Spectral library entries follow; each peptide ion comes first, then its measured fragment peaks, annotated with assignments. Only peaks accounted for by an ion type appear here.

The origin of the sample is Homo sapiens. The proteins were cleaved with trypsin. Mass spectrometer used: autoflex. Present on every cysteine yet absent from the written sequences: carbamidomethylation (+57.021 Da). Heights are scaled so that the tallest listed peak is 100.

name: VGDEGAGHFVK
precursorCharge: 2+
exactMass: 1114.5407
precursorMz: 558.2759
masses: [246.177,272.123,393.247,413.714,426.685,508.734,587.326,658.366,715.384,723.304,826.418,844.428,870.378,959.453,998.469,1016.479]
heights: [11,21,19,23,12,13,47,41,95,21,25,46,35,42,26,100]
ann: ["y2","b3","y3","y8-H2O^2","b9-H2O^2","y10^2","y5","y6","y7","b8","y8-H2O","y8","b9","y9","y10-H2O","y10"]
Estimated probability: 99%

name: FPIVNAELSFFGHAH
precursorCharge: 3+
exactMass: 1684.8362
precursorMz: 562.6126
masses: [401.685,421.187,458.233,568.257,571.320,624.333,642.358,656.313,715.331,771.401,784.352,802.357,915.436,953.509]
heights: [29,55,20,100,42,29,53,14,86,62,22,71,17,17]
ann: ["y7^2","y4","y8^2","y5","b5","internal-PIVNAE","b6","y12-NH3^2","y6","b7","y7-H2O","y7","y8","b9-H2O"]
Estimated probability: 98%

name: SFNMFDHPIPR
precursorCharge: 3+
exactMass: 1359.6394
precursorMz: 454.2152
masses: [255.148,272.171,441.233,482.306,506.750,563.771,619.369,628.793,734.390,881.460]
heights: [9,6,13,100,8,13,43,10,17,60]
ann: ["y2-NH3","y2","y7^2","y4","y8^2","y9^2","y5","y10-NH3^2","y6","y7"]
Estimated probability: 99%